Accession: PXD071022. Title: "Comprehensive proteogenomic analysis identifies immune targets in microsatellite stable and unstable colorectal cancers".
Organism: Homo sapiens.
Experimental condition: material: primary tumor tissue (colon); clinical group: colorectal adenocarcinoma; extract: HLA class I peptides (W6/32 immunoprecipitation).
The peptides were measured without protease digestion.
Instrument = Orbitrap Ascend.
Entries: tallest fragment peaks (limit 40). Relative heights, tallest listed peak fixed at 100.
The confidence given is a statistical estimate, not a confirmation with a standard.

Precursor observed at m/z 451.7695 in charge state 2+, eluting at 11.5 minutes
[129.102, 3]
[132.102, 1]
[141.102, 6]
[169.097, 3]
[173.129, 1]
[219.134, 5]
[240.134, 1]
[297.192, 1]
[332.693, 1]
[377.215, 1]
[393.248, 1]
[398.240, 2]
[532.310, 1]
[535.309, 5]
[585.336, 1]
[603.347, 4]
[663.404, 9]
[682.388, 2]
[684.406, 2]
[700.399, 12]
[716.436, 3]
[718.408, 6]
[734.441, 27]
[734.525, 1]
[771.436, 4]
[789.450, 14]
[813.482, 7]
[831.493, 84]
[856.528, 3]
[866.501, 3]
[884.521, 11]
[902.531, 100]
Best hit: APAKKSTSL [very high, 99%]
Mods: none
Chemical formula: C39H71N11O13
Monoisotopic mass: 901.5233 Da
Mass error: +1.3 ppm
Matched intensity: 80%
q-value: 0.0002
Measured neutral mass: 901.524 Da
Residues whose order the peaks leave open: K5-T7
Marked peaks:
ion	m/z
y1	132.102
a2	141.102
b2	169.097
y2	219.134
b3	240.134
int. PAK	297.192
b8-H2O++	377.215
y5	535.309
y6	663.404
b7	684.406
y7-H2O	716.436
y7	734.441
b8	771.436
y8-H2O	813.482
y8	831.493
precursor	902.531